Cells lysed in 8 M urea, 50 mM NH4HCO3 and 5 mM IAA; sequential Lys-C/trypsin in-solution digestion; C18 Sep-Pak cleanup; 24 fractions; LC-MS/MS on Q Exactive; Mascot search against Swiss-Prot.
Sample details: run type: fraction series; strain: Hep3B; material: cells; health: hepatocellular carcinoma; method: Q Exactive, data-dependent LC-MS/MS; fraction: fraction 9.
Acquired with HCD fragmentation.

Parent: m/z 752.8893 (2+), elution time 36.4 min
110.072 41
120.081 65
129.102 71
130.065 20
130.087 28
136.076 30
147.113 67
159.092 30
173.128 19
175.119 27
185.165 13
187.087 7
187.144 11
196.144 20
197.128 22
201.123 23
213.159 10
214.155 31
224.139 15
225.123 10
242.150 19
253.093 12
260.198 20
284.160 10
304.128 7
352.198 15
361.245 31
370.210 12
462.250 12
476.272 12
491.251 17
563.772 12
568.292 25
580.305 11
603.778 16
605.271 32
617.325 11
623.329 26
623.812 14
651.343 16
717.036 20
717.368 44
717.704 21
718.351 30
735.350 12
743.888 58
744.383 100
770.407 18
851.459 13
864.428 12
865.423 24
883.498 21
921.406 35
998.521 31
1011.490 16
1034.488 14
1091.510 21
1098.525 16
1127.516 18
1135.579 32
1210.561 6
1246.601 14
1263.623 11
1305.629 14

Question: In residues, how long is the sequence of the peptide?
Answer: 12 residues in total.

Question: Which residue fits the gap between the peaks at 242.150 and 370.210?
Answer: gap=128.060; residue=glutamine (Q); residue mass=128.059

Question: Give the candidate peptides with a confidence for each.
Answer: QLQHDLFFDTLK - probable

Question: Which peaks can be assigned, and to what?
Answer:
H immonium	110.072
F immonium	120.081
y1-H2O	129.102
y1-NH3	130.087
y1	147.113
a2	214.155
b2-H2O	224.139
b2-NH3	225.123
b2	242.150
int HD	253.093
y2	260.198
b3-H2O	352.198
y3	361.245
b3	370.210
y4	476.272
y8-NH3^2	491.251
b9-H2O^2	563.772
y9^2	568.292
b5-NH3	605.271
y10-NH3^2	623.812
b6-H2O	717.368
b6-NH3	718.351
precursor-H2O^2	743.888
precursor-NH3^2	744.383
y6	770.407
b7-H2O	864.428
b7-NH3	865.423
y7	883.498
y8	998.521
b9-NH3	1127.516
y9	1135.579
y10-NH3	1246.601
y10	1263.623

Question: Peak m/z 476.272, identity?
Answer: Peak at m/z 476.272, assigned y4: the last 4 residues (DTLK), charge 1+.

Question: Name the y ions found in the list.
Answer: y1, y2, y3, y4, y6, y7, y8, y9 and y10.

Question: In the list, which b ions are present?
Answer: b2 and b3.